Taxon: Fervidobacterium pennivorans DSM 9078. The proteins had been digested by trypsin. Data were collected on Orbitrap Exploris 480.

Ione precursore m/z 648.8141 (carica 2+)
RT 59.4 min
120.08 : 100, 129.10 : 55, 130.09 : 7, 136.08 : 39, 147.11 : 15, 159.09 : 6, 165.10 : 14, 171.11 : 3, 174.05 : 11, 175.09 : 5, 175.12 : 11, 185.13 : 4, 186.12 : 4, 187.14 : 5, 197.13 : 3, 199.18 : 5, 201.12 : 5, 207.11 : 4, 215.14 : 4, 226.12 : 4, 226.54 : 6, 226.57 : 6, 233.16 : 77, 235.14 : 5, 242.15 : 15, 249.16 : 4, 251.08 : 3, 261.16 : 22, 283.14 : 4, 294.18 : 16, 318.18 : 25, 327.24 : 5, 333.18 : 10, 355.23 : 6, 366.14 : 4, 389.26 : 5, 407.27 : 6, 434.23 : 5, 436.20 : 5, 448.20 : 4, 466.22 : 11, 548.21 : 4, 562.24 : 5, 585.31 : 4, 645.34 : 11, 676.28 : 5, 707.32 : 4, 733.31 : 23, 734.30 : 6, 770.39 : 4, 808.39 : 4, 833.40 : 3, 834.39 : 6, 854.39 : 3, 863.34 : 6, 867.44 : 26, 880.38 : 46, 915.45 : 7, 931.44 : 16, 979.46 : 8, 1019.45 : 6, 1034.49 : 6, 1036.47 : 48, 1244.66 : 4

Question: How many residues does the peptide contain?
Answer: Its length is 12 residues.

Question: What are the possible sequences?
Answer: FIGVFGNNDGEK (confidence 99%)

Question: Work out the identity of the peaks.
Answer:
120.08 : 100 imm F, 129.10 : 55 y(1)-H2O, 130.09 : 7 y(1)-NH3, 136.08 : 39 unknown, 147.11 : 15 y(1), 159.09 : 6 unknown, 165.10 : 14 unknown, 171.11 : 3 int(IG), 174.05 : 11 unknown, 175.09 : 5 unknown, 175.12 : 11 unknown, 185.13 : 4 unknown, 186.12 : 4 unknown, 187.14 : 5 unknown, 197.13 : 3 unknown, 199.18 : 5 unknown, 201.12 : 5 unknown, 207.11 : 4 unknown, 215.14 : 4 unknown, 226.12 : 4 unknown, 226.54 : 6 unknown, 226.57 : 6 unknown, 233.16 : 77 a(2), 235.14 : 5 unknown, 242.15 : 15 unknown, 249.16 : 4 unknown, 251.08 : 3 unknown, 261.16 : 22 b(2), 283.14 : 4 unknown, 294.18 : 16 unknown, 318.18 : 25 b(3), 327.24 : 5 unknown, 333.18 : 10 y(3), 355.23 : 6 unknown, 366.14 : 4 unknown, 389.26 : 5 unknown, 407.27 : 6 unknown, 434.23 : 5 unknown, 436.20 : 5 unknown, 448.20 : 4 y(4), 466.22 : 11 unknown, 548.21 : 4 unknown, 562.24 : 5 y(5), 585.31 : 4 unknown, 645.34 : 11 unknown, 676.28 : 5 y(6), 707.32 : 4 unknown, 733.31 : 23 y(7), 734.30 : 6 unknown, 770.39 : 4 unknown, 808.39 : 4 unknown, 833.40 : 3 unknown, 834.39 : 6 unknown, 854.39 : 3 unknown, 863.34 : 6 unknown, 867.44 : 26 unknown, 880.38 : 46 y(8), 915.45 : 7 unknown, 931.44 : 16 unknown, 979.46 : 8 unknown, 1019.45 : 6 y(10)-NH3, 1034.49 : 6 unknown, 1036.47 : 48 y(10), 1244.66 : 4 unknown

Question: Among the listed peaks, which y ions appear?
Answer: y1, y3, y4, y5, y6, y7, y8 and y10.

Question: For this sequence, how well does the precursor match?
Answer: The error is -0.7 ppm relative to the theoretical m/z of 648.8146.

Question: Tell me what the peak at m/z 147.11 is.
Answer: What appears at m/z 147.11 is y(1), namely the last residue (K), charge 1+.